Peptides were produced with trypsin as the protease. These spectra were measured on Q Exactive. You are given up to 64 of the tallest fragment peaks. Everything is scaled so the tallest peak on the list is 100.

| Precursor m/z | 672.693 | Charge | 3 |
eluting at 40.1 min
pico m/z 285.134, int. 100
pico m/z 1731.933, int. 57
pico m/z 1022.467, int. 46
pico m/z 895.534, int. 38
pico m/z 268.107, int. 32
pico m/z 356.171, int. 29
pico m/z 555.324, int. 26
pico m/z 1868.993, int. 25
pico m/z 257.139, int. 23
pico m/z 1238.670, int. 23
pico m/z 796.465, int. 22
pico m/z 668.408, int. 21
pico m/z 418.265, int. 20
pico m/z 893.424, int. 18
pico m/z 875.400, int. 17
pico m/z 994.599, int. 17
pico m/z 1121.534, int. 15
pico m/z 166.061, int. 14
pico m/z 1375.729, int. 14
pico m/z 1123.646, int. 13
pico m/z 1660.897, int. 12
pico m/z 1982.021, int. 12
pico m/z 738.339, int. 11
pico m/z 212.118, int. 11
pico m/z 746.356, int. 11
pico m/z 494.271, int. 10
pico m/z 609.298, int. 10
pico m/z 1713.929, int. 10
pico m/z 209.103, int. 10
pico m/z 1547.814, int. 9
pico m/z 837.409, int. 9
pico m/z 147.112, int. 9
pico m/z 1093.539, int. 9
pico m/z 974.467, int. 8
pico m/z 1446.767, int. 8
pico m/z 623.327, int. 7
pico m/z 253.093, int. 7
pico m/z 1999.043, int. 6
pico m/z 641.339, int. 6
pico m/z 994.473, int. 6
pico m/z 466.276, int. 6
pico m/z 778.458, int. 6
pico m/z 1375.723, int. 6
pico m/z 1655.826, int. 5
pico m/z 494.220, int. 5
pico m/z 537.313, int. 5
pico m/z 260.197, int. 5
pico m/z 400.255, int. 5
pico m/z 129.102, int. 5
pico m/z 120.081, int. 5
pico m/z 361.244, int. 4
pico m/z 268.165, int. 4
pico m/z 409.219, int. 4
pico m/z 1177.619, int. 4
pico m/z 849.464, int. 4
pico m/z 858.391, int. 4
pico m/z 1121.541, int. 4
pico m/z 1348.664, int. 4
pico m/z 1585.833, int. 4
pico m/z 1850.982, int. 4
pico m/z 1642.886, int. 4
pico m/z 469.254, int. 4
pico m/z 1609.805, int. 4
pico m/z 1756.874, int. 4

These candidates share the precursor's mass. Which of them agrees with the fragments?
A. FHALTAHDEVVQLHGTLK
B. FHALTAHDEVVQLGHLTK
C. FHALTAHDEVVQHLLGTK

Answer: A

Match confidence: near certain
Ion assignments: 147.112 (y1), 260.197 (y2), 361.244 (y3), 418.265 (y4), 555.324 (y5), 668.408 (y6), 796.465 (y7), 895.534 (y8), 994.599 (y9), 1123.646 (y10), 1238.670 (y11), 1375.729 (y12), 1446.767 (y13), 1547.814 (y14), 1660.897 (y15), 1731.933 (y16), 1868.993 (y17), 285.134 (b2), 356.171 (b3), 469.254 (b4), 641.339 (b6), 893.424 (b8), 1022.467 (b9), 1121.534 (b10), 1348.664 (b12), 1655.826 (b15), 1756.874 (b16), 129.102 (y1-H2O), 400.255 (y4-H2O), 537.313 (y5-H2O), 778.458 (y7-H2O), 1642.886 (y15-H2O), 1713.929 (y16-H2O), 1850.982 (y17-H2O), 623.327 (b6-H2O), 257.139 (a2), 994.473 (a9), 1093.539 (a10), 209.103 (internal-HA), 253.093 (internal-HD), 409.219 (internal-LHGT), 120.081 (imm(F))